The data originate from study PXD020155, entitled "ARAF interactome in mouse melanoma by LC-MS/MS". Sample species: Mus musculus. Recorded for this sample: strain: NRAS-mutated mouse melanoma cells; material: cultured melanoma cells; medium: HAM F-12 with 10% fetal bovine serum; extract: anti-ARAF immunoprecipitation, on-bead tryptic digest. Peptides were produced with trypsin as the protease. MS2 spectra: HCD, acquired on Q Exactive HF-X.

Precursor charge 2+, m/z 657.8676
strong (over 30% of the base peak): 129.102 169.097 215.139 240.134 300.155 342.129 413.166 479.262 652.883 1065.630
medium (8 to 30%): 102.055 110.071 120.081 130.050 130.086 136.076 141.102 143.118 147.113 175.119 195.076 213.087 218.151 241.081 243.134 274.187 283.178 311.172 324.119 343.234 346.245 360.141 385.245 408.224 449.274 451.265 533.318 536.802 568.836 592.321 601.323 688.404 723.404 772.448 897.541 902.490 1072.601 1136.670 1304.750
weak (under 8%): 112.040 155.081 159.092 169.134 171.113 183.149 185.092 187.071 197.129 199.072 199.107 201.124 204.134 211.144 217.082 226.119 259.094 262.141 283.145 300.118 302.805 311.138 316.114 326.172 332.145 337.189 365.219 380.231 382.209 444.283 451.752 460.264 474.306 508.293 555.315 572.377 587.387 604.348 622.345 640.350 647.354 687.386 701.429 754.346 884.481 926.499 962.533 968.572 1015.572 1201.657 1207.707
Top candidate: LEGLEDALQKAK, 0.99
Modified residues: none; Precursor error: +1.2 ppm; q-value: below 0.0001; Measured neutral mass: 1313.721 Da; Order not fixed by the main ion series: E5-A7
Peak assignments: 147.113 is y1+, 218.151 is y2+, 346.245 is y3+, 474.306 is y4+, 587.387 is y5+, 902.490 is y8+, 451.752 is y8++, 1015.572 is y9+, 508.293 is y9++, 1072.601 is y10+, 536.802 is y10++, 1201.657 is y11+, 601.323 is y11++, 243.134 is b2+, 300.155 is b3+, 129.102 is y1-H2O+, 130.086 is y1-NH3+, 201.124 is y2-NH3+, 884.481 is y8-H2O+, 592.321 is y11-H2O++, 215.139 is a2+, 316.114 is internal-EDA, 102.055 is imm. E